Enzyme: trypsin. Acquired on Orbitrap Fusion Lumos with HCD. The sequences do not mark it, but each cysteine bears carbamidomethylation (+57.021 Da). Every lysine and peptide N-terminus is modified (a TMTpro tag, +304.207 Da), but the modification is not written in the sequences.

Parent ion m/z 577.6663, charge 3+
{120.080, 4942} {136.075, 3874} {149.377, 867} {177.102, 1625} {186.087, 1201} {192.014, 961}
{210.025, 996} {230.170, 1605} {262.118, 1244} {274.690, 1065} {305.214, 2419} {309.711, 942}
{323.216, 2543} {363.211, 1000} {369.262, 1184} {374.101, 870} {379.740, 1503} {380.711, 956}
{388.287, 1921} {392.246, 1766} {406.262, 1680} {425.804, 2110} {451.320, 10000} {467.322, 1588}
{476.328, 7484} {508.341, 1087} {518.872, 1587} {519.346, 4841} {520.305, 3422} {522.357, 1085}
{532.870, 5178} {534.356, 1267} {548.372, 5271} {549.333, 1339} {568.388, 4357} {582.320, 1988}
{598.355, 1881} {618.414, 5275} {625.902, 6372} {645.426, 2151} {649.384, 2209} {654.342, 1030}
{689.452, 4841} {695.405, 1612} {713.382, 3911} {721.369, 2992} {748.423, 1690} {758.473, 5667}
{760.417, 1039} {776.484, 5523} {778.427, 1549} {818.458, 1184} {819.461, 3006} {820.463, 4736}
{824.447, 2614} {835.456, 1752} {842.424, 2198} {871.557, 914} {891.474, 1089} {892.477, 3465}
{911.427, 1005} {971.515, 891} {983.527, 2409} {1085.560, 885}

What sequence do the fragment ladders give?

With a charge of 3+, the precursor at m/z 577.6663 amounts to 1729.977 Da as a neutral molecule.

y fragments, read from the C-terminus, starting with one water and one proton (19.018):
y1 451.320: +432.302 = K(+304.21)
y2 598.355: +147.035 = M(+15.99)
y3 713.382: +115.027 = D
y4 842.424: +129.042 = E
What remains between the final y ion and the whole peptide (MH+)? 888.56 = a gap that this step does not resolve

b-ion ladder, read starting at the N-terminus, from a single proton (1.007):
b1 406.262: +405.255 = T with the terminal +304.21
b2 519.346: +113.084 = L/I
b3 618.414: +99.068 = V
b4 689.452: +71.038 = A
b5 776.484: +87.032 = S

Joining the ladders at b 776.484 and y 842.424: 113.08 = L/I

The peptide matched here is TLVASLEDM[Oxidation]K; its mass is calculated as 1729.978 Da. Note that the steps do not separate L from I.

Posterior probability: 99%
Peak identities: 305.214: cleaved tag, 406.262: b1, 451.320: y1, 519.346: b2, 534.356: y2-CH4SO, 598.355: y2, 618.414: b3, 649.384: y3-CH4SO, 689.452: b4, 713.382: y3, 758.473: b5-H2O, 776.484: b5, 778.427: y4-CH4SO, 842.424: y4, 871.557: b6-H2O